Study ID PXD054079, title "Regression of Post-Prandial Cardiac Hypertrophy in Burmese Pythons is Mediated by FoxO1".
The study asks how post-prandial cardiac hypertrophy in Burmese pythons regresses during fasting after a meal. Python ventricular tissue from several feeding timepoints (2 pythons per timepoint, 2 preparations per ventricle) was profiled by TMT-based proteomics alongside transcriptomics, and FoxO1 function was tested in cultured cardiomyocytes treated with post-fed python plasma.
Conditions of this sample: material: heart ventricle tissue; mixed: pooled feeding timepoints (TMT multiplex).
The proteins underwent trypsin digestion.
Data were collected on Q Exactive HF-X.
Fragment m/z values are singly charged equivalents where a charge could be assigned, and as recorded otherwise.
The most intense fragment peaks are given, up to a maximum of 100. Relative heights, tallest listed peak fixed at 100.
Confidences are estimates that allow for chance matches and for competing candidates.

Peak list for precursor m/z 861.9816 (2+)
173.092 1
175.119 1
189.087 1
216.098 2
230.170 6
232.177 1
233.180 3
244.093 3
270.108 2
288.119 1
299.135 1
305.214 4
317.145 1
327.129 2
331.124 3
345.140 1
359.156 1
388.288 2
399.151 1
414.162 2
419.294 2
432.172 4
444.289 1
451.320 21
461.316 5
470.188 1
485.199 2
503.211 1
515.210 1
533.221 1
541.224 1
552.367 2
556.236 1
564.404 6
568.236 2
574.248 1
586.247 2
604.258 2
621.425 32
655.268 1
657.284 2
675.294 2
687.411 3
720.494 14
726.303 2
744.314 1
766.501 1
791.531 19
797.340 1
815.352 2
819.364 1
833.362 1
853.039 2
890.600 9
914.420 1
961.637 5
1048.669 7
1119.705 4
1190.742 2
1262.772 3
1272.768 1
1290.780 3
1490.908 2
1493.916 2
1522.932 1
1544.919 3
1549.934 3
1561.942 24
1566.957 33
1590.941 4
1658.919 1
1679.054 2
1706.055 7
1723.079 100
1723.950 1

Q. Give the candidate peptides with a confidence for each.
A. TSQDTAASAVAVGLK[TMTpro]
ID confidence: high

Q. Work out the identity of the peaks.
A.
189.087,b2
270.108,internal-DTA-18
288.119,internal-DTA
299.135,b3-18
305.214,cleaved tag
317.145,b3
327.129,internal-QDT-18
331.124,internal-SQD
345.140,internal-QDT
359.156,internal-DTAA
414.162,b4-18
432.172,b4
451.320,y1
515.210,b5-18
533.221,b5
564.404,y2
586.247,b6-18
604.258,b6
621.425,y3
657.284,b7-18
675.294,b7
720.494,y4
744.314,b8-18
791.531,y5
815.352,b9-18
833.362,b9
890.600,y6
914.420,b10-18
961.637,y7
1048.669,y8
1119.705,y9
1190.742,y10

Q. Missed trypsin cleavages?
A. No, none.

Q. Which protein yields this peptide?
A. Trifunctional enzyme subunit alpha, mitochondrial (HADHA, A0A9F2NGY9), residues 523 to 537.